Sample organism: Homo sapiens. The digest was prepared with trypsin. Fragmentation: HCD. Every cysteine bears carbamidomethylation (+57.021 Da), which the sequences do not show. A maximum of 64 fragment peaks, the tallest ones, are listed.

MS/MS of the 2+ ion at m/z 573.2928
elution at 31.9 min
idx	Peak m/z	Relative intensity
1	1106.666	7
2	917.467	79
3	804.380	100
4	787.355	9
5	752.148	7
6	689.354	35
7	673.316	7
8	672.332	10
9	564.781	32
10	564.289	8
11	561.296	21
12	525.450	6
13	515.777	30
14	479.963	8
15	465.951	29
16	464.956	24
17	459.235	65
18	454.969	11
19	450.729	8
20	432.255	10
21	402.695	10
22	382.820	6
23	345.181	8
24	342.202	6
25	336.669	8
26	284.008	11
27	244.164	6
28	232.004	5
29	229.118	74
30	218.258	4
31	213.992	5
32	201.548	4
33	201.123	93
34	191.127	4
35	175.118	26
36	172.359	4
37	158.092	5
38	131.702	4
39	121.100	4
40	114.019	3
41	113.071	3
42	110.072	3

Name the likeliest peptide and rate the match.
DLLDQEKER [secure]

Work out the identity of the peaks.
175.118 -> y1, 432.255 -> y3, 561.296 -> y4, 689.354 -> y5, 345.181 -> y5(2+), 804.380 -> y6, 402.695 -> y6(2+), 917.467 -> y7, 459.235 -> y7(2+), 515.777 -> y8(2+), 229.118 -> b2, 342.202 -> b3, 158.092 -> y1-NH3, 672.332 -> y5-NH3, 336.669 -> y5-NH3(2+), 787.355 -> y6-NH3, 450.729 -> y7-NH3(2+), 201.123 -> a2, 564.289 -> prec-H2O(2+), 564.781 -> prec-NH3(2+)

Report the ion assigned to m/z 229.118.
The identity of the m/z 229.118 peak is b2: the first 2 residues (DL), charge 1+.

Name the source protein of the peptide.
Serine/threonine-protein phosphatase 4 regulatory subunit 4 (PPP4R4, Q6NUP7), residues 693 to 701.

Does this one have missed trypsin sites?
Number missed: 1, directly after K7.